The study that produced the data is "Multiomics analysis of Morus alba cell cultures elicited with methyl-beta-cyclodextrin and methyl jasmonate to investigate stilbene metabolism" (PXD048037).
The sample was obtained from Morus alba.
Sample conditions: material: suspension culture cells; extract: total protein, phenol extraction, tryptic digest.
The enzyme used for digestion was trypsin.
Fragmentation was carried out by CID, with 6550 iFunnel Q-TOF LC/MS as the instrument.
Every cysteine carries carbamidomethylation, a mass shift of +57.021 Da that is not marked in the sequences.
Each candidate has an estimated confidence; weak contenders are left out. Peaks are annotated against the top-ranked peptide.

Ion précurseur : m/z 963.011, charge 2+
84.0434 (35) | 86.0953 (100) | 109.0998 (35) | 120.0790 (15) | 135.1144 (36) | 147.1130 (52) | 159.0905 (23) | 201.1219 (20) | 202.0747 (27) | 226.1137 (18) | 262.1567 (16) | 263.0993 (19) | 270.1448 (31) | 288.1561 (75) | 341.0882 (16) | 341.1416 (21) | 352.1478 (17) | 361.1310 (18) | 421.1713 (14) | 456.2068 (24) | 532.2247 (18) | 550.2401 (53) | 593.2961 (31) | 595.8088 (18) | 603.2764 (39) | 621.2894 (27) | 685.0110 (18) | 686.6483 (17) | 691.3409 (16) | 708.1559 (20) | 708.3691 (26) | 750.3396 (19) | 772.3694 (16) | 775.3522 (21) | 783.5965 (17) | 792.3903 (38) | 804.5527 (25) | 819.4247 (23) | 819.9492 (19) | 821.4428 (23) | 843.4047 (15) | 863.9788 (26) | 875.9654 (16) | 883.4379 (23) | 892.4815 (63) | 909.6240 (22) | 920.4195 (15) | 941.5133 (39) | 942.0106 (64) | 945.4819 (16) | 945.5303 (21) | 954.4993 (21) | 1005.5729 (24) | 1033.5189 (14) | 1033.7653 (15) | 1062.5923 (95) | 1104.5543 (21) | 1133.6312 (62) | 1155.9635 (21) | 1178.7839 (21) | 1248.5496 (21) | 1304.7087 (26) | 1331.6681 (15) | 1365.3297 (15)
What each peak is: 86.0953 [imm. L/I] | 120.0790 [imm. F] | 147.1130 [y1] | 201.1219 [internal SI] | 263.0993 [internal FD] | 270.1448 [b3-H2O] | 288.1561 [b3] | 550.2401 [b5] | 603.2764 [b6-H2O] | 621.2894 [b6] | 691.3409 [y6-NH3] | 708.3691 [y6] | 775.3522 [b7-NH3] | 792.3903 [b7] | 819.4247 [y15++] | 821.4428 [y7] | 875.9654 [y16++] | 892.4815 [y8] | 954.4993 [parent-NH3++] | 1005.5729 [y9] | 1033.5189 [b10] | 1062.5923 [y10] | 1104.5543 [b11] | 1133.6312 [y11] | 1304.7087 [y12]
Best hit: SSIFDAK[+43.0058]AGIALNSNFVK - 0.90
Modifications: carbamylation on K7 | Elemental formula: C86H137N23O27 | Bond coverage: 11 of 17 | Protein: Glyceraldehyde-3-phosphate dehydrogenase (L484_006727, W9RTC6) | Position in protein: 297-314